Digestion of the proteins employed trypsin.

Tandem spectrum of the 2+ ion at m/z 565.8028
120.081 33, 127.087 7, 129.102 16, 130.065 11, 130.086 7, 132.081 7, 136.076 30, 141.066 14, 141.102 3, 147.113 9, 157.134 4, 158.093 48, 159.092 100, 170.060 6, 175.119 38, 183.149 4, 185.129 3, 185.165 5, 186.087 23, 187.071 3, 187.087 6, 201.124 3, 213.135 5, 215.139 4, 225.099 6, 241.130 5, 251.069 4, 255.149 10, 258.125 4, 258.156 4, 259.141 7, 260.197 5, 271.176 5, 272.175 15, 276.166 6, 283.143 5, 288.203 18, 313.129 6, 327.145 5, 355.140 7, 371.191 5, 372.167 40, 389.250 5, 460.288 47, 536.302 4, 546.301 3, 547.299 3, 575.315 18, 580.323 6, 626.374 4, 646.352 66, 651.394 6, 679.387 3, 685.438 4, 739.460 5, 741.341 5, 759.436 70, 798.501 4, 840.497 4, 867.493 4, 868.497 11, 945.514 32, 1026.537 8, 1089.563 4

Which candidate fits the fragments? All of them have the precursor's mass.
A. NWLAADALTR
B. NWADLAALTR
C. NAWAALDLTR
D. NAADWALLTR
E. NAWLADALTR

Candidate E: NAWLADALTR.

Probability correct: 0.99
Peaks accounted for:
  157.13 internal LA-28
  158.09 a2
  159.09 immonium W
  175.12 y1
  185.13 internal LA
  186.09 b2
  187.07 internal AD
  215.14 internal LT
  258.13 internal AW
  258.16 y2-18
  259.14 y2-17
  276.17 y2
  355.14 b3-17
  371.19 internal LADA
  372.17 b3
  389.25 y3
  460.29 y4
  575.32 y5
  646.35 y6
  759.44 y7
  945.51 y8